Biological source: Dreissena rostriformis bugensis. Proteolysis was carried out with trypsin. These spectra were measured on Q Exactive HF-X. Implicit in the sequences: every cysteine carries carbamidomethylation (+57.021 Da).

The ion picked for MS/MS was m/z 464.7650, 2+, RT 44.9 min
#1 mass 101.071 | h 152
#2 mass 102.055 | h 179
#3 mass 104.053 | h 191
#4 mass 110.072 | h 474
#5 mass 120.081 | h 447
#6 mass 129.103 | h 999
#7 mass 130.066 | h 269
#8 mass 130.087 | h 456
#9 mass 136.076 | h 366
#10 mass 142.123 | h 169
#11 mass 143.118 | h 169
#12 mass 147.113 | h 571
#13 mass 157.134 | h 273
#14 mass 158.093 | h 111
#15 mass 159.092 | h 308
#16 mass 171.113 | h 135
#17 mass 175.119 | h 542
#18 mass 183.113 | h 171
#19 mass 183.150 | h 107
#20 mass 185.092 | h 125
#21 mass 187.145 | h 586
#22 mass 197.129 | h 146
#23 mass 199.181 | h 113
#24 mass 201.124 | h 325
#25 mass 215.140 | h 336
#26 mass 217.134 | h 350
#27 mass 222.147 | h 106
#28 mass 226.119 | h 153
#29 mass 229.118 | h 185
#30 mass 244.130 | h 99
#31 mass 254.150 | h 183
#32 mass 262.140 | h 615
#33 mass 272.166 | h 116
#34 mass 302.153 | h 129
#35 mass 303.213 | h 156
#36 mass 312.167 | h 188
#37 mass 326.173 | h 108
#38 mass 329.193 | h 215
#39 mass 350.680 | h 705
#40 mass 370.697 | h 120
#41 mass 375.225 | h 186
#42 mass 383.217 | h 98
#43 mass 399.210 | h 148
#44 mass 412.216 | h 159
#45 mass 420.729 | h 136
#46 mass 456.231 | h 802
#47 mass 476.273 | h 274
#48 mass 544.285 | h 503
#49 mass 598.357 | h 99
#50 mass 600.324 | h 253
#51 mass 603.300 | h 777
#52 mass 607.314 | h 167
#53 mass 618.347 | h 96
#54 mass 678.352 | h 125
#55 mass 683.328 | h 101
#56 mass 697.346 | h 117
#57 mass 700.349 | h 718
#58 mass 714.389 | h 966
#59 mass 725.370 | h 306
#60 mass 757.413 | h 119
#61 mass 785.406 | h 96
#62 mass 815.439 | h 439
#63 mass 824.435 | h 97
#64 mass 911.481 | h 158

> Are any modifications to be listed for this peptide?
No, none.

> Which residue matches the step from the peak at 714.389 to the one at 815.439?
They sit 101.050 apart, and that matches threonine (T) (residue mass 101.048).

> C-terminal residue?
The residue is arginine (R).

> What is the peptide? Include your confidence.
ITGITNPGR
Confidence: almost certain, 98%

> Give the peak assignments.
158.09 -> y1-NH3 | 175.12 -> y1 | 187.15 -> a2 | 197.13 -> b2-H2O | 215.14 -> b2 | 254.15 -> b3-H2O | 312.17 -> y3-NH3 | 329.19 -> y3 | 544.29 -> y5 | 714.39 -> y7 | 815.44 -> y8
Probably mixed in: RKWENAMTIDK, charge 3, m/z 464.57; its peaks: 147.11 -> y1 | 262.14 -> y2 | 375.23 -> y3 | 476.27 -> y4 | 600.32 -> b4 | 607.31 -> y5 | 678.35 -> y6 | 785.41 -> b6